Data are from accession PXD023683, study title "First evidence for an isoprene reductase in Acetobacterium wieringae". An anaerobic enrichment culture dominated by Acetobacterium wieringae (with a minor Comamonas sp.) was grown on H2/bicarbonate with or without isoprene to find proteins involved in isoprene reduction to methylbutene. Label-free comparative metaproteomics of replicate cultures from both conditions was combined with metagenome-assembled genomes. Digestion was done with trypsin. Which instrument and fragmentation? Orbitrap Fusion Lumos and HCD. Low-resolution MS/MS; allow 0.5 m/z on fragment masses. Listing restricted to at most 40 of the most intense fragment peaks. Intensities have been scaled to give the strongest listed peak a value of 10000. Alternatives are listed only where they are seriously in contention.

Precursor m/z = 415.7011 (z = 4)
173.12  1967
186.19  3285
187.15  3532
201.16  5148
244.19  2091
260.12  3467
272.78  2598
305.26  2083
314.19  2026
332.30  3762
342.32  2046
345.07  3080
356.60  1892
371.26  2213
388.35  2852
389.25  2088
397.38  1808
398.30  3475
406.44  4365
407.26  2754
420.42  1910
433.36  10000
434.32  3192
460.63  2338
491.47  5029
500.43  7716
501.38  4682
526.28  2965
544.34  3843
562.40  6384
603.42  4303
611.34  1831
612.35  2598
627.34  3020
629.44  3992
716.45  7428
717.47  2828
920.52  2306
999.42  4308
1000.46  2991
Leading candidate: C(+57.02)PMHTISGDVETGKK
Assignment confidence: very high
Matched intensity: 40% | Backbone bonds with an ion: 7 of 14 | Observed mass: 1658.775 Da
Peak assignments: 314.19 b5 2+ or y3-H2O | 332.30 y3 | 433.36 y4 | 434.32 y4 13C | 460.63 y9 2+ | 491.47 b9-H2O 2+ | 500.43 b9 2+ | 526.28 b4 | 562.40 y5 | 627.34 b5 | 920.52 y9 | 999.42 b9 | 1000.46 b9 13C